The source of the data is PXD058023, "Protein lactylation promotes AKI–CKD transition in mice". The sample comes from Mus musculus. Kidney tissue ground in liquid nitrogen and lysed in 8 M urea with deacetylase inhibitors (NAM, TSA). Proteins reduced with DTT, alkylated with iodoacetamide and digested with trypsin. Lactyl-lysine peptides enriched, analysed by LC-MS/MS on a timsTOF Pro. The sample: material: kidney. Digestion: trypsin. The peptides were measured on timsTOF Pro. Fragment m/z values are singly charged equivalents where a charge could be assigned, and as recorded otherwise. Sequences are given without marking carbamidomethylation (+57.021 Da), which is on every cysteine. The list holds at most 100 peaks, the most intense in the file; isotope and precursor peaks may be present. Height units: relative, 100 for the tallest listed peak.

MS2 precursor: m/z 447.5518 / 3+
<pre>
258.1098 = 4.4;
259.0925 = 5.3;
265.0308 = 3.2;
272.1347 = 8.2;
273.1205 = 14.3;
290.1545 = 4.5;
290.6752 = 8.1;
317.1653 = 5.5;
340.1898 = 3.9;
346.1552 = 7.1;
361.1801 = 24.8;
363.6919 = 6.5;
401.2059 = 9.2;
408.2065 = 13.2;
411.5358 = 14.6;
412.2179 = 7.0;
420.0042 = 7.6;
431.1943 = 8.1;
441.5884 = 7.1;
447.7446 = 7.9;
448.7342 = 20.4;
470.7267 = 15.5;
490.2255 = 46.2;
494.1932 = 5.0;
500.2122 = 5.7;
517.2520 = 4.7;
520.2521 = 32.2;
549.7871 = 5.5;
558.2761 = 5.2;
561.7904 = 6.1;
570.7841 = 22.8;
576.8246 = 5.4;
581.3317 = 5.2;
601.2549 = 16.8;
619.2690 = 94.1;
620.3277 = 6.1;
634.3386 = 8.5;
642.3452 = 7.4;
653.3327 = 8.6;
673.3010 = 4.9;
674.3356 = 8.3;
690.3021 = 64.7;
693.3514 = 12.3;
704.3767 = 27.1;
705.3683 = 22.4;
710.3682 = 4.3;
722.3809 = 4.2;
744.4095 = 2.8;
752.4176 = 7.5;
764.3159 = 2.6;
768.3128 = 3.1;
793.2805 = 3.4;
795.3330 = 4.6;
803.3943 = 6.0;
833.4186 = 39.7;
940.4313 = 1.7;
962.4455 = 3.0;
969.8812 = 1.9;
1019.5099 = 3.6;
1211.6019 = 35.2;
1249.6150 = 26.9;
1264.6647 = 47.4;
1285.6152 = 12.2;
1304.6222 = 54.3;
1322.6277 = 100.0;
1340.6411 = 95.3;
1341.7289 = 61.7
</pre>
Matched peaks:
259.0925 int EE
272.1347 y_2-18
273.1205 y_2-17
317.1653 b_5-18^2
361.1801 y_3
401.2059 b_3
470.7267 y_8^2
490.2255 y_4
517.2520 b_9-18^2
520.2521 b_4-18
570.7841 y_9^2
601.2549 y_5-18
619.2690 y_5
690.3021 y_6
704.3767 b_6-18
722.3809 b_6
803.3943 y_7
833.4186 b_7-18
940.4313 y_8
962.4455 b_8-18
1211.6019 y_10
1340.6411 p
Top candidate: EAK[+72.0211]HIAEEADR (fairly confident, 90%)
Mods: lactylation on K3
Monoisotopic mass: 1339.6368 Da
Intensity explained: 50%
Bond coverage: 8 of 10
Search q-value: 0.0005
Neutral mass: 1339.634 Da
Residues the ladder does not order: A9-R11